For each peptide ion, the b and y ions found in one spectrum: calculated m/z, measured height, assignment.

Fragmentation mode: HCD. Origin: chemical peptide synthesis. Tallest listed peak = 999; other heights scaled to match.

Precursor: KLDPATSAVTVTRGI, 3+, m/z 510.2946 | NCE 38
132.102 Th / 10 = y1
189.123 Th / 10 = y2
242.186 Th / 10 = b2
263.155 Th / 20 = b5^2+
345.224 Th / 50 = y3
357.213 Th / 160 = b3
446.272 Th / 539 = y4
454.266 Th / 110 = b4
525.303 Th / 100 = b5
545.341 Th / 440 = y5
626.351 Th / 40 = b6
646.388 Th / 999 = y6
713.383 Th / 120 = b7
745.457 Th / 200 = y7
784.420 Th / 220 = b8
816.494 Th / 40 = y8
883.488 Th / 30 = b9
903.526 Th / 30 = y9

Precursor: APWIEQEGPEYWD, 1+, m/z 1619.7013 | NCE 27
355.176 Th / 100 = b3
597.303 Th / 190 = b5
709.283 Th / 160 = y5
725.362 Th / 400 = b6
766.304 Th / 240 = y6
854.404 Th / 999 = b7
895.347 Th / 260 = y7
911.426 Th / 579 = b8
1023.405 Th / 420 = y8
1137.521 Th / 360 = b10
1152.448 Th / 140 = y9
1265.532 Th / 90 = y10
1300.584 Th / 569 = b11
1451.611 Th / 80 = y11
1486.664 Th / 529 = b12

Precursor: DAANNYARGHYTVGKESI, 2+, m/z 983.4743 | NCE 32
110.071 Th / 31 = H immonium
187.071 Th / 219 = b2
258.108 Th / 156 = b3
372.151 Th / 62 = b4
476.271 Th / 312 = y4
486.194 Th / 94 = b5
533.293 Th / 843 = y5
535.742 Th / 375 = b10^2+
617.273 Th / 500 = b11^2+
632.361 Th / 219 = y6
667.797 Th / 749 = b12^2+
717.331 Th / 281 = b13^2+
733.409 Th / 219 = y7
745.842 Th / 375 = b14^2+
809.890 Th / 593 = b15^2+
854.924 Th / 94 = y15^2+
874.411 Th / 999 = b16^2+
876.396 Th / 156 = b8
890.442 Th / 125 = y16^2+
896.472 Th / 187 = y8
917.927 Th / 624 = b17^2+
925.961 Th / 250 = y17^2+
933.417 Th / 156 = b9
1070.476 Th / 593 = b10
1233.540 Th / 375 = b11
1334.587 Th / 156 = b12
1433.656 Th / 219 = b13
1490.677 Th / 94 = b14

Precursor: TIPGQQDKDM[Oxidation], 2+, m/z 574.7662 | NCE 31
166.053 Th / 90 = y1
215.139 Th / 50 = b2
281.080 Th / 50 = y2
409.175 Th / 20 = y3
467.700 Th / 999 = y8^2+
492.243 Th / 20 = b9^2+
524.202 Th / 30 = y4
652.261 Th / 20 = y5
780.319 Th / 10 = y6
837.341 Th / 60 = y7
934.393 Th / 170 = y8

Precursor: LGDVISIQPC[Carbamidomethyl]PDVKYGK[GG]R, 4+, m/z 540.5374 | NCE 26
171.113 Th / 10 = b2
175.119 Th / 10 = y1
286.140 Th / 30 = b3
385.208 Th / 70 = b4
432.756 Th / 10 = y6^2+
445.228 Th / 180 = y10^3+
498.292 Th / 50 = b5
538.796 Th / 190 = y8^2+
585.324 Th / 90 = b6
618.811 Th / 50 = y9^2+
667.338 Th / 999 = y10^2+
698.408 Th / 20 = b7
731.367 Th / 30 = y11^2+
765.437 Th / 10 = y5
787.909 Th / 20 = y12^2+
826.467 Th / 10 = b8
831.425 Th / 40 = y13^2+
864.505 Th / 20 = y6
1076.585 Th / 120 = y8